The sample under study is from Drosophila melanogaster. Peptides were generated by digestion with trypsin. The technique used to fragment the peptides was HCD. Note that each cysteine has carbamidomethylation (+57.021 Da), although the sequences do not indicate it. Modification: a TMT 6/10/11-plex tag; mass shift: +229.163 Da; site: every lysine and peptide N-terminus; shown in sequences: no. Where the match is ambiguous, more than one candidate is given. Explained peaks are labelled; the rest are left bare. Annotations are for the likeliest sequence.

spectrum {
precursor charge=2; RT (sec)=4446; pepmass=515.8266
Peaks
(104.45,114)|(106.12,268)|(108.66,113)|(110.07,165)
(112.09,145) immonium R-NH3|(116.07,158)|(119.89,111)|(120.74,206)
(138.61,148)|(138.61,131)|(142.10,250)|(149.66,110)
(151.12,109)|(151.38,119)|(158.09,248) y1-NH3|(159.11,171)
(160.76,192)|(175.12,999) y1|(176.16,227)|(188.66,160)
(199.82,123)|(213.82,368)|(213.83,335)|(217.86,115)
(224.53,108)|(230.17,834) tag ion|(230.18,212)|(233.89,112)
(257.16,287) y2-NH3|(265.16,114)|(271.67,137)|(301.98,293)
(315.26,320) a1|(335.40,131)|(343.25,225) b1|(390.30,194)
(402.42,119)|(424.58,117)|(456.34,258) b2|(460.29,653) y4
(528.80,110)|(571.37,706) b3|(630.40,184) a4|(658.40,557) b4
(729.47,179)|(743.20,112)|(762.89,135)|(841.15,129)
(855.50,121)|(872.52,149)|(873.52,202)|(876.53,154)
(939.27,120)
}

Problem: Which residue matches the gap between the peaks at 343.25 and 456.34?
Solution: Here the gap is 113.09, a match for leucine or isoleucine (L/I) with its residue mass of 113.08.

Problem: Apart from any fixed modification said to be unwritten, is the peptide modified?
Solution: The answer is no.

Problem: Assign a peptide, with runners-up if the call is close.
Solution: LIDSVVR 0.85

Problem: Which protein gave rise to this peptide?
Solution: WD repeat-containing protein 82 (Wdr82, Q9VLN1), residues 5 to 11.

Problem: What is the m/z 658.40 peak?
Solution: The signal at m/z 658.40 corresponds to b4, namely the first 4 residues (LIDS), charge 1+.